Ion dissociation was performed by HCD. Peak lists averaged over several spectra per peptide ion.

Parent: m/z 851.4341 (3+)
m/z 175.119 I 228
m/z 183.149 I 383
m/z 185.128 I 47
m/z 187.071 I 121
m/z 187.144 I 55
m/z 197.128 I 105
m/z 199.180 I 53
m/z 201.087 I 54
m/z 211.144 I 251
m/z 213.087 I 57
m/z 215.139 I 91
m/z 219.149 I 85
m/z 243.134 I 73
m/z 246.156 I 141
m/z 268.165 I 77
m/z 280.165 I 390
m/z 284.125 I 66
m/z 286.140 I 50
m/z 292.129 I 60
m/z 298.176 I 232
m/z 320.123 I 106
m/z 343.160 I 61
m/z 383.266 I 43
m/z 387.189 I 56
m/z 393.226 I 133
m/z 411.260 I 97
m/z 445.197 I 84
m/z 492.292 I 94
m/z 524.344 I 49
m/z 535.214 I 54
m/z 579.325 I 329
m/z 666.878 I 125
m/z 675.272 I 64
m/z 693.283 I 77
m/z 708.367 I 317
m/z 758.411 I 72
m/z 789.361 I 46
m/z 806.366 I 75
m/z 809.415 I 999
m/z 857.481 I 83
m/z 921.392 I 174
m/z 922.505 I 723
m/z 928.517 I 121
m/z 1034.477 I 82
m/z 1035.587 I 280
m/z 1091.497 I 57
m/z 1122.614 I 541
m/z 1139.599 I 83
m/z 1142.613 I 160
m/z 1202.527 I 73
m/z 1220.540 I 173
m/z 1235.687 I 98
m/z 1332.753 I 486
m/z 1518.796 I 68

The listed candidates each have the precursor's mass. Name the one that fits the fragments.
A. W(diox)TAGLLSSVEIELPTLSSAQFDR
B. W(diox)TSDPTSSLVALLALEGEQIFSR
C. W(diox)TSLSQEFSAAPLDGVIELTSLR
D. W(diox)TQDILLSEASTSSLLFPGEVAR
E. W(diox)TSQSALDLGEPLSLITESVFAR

E, W(diox)TSQSALDLGEPLSLITESVFAR. Match counts for b and y ions: 2 for A, 2 for B, 2 for C, 4 for D and 21 for E.

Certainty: confident
Peak assignments:
| m/z | ion |
|---|---|
| 175.119 | y1 |
| 246.156 | y2 |
| 393.226 | y3 |
| 492.292 | y4 |
| 579.325 | y5 |
| 708.367 | y6 |
| 809.415 | y7 |
| 922.505 | y8 |
| 1035.587 | y9 |
| 1122.614 | y10 |
| 1235.687 | y11 |
| 1332.753 | y12 |
| 666.878 | y12++ |
| 320.123 | b2 |
| 535.214 | b4 |
| 693.283 | b6 |
| 806.366 | b7 |
| 921.392 | b8 |
| 1034.477 | b9 |
| 1091.497 | b10 |
| 1220.540 | b11 |
| 675.272 | b6-H2O |
| 1202.527 | b11-H2O |
| 292.129 | a2 |
| 183.149 | int(PL-CO) |
| 185.128 | int(AL) |
| 187.071 | int(GE) |
| 187.144 | int(IT-CO) |
| 197.128 | int(IT-H2O) |
| 211.144 | int(PL) |
| 215.139 | int(IT) |
| 280.165 | int(PLS-H2O) |
| 284.125 | int(GEP) |
| 286.140 | int(DLG) |
| 298.176 | int(PLS) |
| 387.189 | int(SALD) |
| 411.260 | int(PLSL) |
| 524.344 | int(PLSLI) |